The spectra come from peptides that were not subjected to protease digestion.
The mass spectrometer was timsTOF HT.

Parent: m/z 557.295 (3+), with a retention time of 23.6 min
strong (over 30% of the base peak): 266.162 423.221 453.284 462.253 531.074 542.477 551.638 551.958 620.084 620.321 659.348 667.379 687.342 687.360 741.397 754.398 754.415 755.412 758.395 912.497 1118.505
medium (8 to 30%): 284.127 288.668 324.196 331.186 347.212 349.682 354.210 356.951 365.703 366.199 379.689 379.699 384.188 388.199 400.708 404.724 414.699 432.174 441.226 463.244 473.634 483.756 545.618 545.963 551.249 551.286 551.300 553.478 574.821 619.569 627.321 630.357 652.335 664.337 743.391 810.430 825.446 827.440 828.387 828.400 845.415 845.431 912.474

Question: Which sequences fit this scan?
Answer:
- SARFPQASASDVVVVH [confident, 99%]

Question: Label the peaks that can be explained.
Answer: 354.210 is y3, 379.699 is b7++, 384.188 is int(PQAS), 414.699 is b8-NH3++, 423.221 is b8++, 453.284 is y4, 462.253 is b4, 551.249 is b11-NH3++, 551.286 is precursor-H2O+++, 667.379 is y6, 687.360 is b6, 754.415 is y7, 758.395 is b7, 825.446 is y8, 828.400 is b8-NH3, 845.431 is b8, 912.474 is y9, 1118.505 is b11

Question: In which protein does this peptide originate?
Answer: 3-ketoacyl-CoA thiolase A, peroxisomal (Acaa1a, Q921H8), residues 27 to 42.

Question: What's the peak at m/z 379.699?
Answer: m/z 379.699 is assigned as b7++, that is, the first 7 residues (SARFPQA), charge 2+.